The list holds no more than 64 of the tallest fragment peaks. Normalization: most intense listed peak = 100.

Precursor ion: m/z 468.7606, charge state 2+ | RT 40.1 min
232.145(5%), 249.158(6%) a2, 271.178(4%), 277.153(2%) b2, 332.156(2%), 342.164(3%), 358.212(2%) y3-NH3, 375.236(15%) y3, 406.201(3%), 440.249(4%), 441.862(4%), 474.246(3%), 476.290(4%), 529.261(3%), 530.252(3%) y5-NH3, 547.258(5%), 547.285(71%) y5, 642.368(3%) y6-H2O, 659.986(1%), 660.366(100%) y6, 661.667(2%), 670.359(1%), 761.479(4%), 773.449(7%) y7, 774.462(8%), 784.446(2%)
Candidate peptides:
1) YLIGDTVR (0.99)
Modified residues: none
Calculated mass: 935.5076 Da
Precursor mass error: -1.0 ppm
Explained intensity: 78%
Bond coverage: 4 of 7
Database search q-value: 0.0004
Precursor neutral mass: 935.507 Da
Residues whose order the peaks leave open: G4-D5, T6-R8

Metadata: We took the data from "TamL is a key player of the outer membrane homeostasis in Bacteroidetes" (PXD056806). The biological source of the sample is Flavobacterium johnsoniae. Experimental condition: medium: CYE medium. Protease for the digest: trypsin. The mass spectrometer was timsTOF Pro.